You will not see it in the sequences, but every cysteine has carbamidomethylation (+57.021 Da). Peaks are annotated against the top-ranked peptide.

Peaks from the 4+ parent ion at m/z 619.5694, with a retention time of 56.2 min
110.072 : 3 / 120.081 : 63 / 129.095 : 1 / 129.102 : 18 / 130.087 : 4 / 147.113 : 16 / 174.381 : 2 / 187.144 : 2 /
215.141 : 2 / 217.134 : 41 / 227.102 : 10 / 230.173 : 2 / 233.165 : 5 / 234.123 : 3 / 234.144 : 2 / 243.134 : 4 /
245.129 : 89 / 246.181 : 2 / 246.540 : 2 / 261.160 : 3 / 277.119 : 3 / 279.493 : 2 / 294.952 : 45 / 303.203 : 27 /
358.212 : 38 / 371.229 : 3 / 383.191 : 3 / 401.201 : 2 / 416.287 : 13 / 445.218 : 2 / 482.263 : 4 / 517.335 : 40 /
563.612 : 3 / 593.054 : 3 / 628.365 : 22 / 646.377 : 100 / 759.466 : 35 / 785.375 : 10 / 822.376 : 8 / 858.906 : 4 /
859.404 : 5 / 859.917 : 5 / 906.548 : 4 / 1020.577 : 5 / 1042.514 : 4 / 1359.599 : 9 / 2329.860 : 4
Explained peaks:
| m/z | ion |
|---|---|
| 147.11 | y1 |
| 246.18 | y2 |
| 303.20 | y3 |
| 416.29 | y4 |
| 517.34 | y5 |
| 646.38 | y6 |
| 759.47 | y7 |
| 1020.58 | y9 |
| 245.13 | b2 |
| 358.21 | b3 |
| 1042.51 | b9 |
| 785.38 | b13^2 |
| 858.91 | b14^2 |
| 129.10 | y1-H2O |
| 130.09 | y1-NH3 |
| 628.37 | y6-H2O |
| 371.23 | y7-H2O^2 |
| 217.13 | a2 |
| 187.14 | internal TI-CO |
| 215.14 | internal TI |
| 227.10 | internal PE |
| 233.17 | internal FI-CO |
| 243.13 | internal LE |
| 261.16 | internal FI |
| 277.12 | internal FE |
| 401.20 | internal ETIG |
| 110.07 | Imm-H |
| 120.08 | Imm-F |
| 859.40 | b14^2 M+1 |
Peptide call: PFIPEKDSQHFENFLETIGVK 0.99
PTMs: none
Chemical formula: C115H171N27O34
Monoisotopic mass: 2474.2482 Da
Intensity explained: 84%
Backbone bonds with an ion: 12 of 20
Protein match: Cerebral cavernous malformations 2 protein (CCM2, Q9BSQ5)
Protein positions: 355-375
Observed mass: 2474.248 Da
Order not shown by the fragments: P1-F2, P4-Q9, H10-E12

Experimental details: The sample under study is from Homo sapiens. Proteins were cut into peptides with trypsin. Fragmented using HCD.